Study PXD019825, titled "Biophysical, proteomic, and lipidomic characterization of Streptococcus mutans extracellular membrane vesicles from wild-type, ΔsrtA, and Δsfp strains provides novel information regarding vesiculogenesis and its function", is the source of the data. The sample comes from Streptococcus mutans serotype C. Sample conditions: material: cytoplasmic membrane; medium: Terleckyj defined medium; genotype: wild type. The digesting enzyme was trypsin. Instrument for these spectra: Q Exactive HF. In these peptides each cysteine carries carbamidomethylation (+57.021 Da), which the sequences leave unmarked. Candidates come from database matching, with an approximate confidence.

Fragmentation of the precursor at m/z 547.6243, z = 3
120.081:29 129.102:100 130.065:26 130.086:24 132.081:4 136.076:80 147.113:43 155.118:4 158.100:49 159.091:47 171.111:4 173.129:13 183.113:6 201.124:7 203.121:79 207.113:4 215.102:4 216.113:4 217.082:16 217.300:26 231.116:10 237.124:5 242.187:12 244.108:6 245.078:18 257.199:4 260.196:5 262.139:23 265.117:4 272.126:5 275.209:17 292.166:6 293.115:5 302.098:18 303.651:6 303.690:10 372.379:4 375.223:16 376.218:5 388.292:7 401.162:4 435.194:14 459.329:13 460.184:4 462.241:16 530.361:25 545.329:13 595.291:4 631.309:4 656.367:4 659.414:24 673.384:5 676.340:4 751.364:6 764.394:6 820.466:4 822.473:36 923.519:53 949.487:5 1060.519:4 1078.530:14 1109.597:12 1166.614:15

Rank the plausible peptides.
1) ISAYKEEFQAVIDK, 0.99

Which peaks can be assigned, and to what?
147.113	y1
262.139	y2
375.223	y3
545.329	y5
673.384	y6
820.466	y7
949.487	y8
1078.530	y9
764.394	y13^2
201.124	b2
129.102	y1-H2O
130.086	y1-NH3
656.367	y6-NH3
1060.519	y9-H2O
676.340	y11-H2O^2
183.113	b2-H2O
173.129	a2
120.081	imm. F
136.076	imm. Y
Probable co-eluting peptide: MVDEGWTYEAALKK [z=3] - b2 231.116, y2 275.209, y3 388.292, y4 459.329, y7 822.473, y8 923.519, y9 1109.597, y10 1166.614